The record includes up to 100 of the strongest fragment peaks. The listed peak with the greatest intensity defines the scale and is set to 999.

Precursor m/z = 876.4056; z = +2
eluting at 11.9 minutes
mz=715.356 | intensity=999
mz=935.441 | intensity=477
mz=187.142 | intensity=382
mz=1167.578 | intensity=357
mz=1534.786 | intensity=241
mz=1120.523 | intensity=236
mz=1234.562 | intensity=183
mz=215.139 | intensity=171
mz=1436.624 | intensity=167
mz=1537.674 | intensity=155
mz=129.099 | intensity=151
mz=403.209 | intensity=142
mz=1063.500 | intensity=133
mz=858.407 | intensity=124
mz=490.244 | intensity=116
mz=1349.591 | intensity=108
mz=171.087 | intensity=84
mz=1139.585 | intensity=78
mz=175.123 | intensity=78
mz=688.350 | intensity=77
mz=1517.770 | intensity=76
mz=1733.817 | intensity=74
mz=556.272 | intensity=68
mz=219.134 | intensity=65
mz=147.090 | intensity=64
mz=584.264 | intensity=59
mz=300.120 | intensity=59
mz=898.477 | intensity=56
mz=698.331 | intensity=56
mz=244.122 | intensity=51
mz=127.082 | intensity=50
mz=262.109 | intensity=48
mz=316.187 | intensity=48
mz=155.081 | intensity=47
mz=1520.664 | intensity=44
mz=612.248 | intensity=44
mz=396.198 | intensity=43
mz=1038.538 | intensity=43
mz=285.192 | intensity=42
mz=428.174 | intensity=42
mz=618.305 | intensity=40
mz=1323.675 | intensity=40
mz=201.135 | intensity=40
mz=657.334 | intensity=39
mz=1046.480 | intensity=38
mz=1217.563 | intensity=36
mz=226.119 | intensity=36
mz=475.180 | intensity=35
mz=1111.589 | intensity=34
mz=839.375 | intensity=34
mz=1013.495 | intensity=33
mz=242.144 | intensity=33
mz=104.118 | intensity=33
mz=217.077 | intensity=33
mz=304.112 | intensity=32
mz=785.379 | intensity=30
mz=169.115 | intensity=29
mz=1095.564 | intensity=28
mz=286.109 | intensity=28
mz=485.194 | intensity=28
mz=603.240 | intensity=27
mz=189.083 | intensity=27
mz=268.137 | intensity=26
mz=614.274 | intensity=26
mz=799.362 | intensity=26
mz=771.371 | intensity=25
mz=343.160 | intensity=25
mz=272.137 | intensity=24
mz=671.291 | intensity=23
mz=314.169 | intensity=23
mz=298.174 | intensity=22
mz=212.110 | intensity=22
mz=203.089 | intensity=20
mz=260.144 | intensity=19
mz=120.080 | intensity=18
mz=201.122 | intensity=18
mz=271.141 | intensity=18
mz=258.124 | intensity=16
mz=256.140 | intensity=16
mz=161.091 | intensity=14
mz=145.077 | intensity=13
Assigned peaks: 187.142 a(2), 215.139 b(2), 226.119 PQ internal, 298.174 b(3)-H2O, 304.112 TSD internal, 316.187 b(3), 403.209 y(3), 490.244 y(4), 614.274 b(6)-H2O, 618.305 y(5), 698.331 y(6)-NH3, 715.356 y(6), 799.362 b(8)-H2O, 935.441 y(8), 1046.480 y(9)-NH3, 1063.500 y(9), 1120.523 y(10), 1234.562 y(11), 1349.591 b(13), 1436.624 y(13), 1537.674 y(14)
Suggested sequence: TITSDNGQGYPQSPMR
Assignment confidence: 0.99
Next best: -
PTMs: none | Monoisotopic mass: 1750.7944 Da | Precursor error: +1.3 ppm | Explained intensity: 54% | Bonds covered: 10 of 15 | Observed mass: 1750.797 Da | Residues whose order the peaks leave open: T1-I2, S4-D5, G9-Y10, P14-R16

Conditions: Digestion protease: trypsin.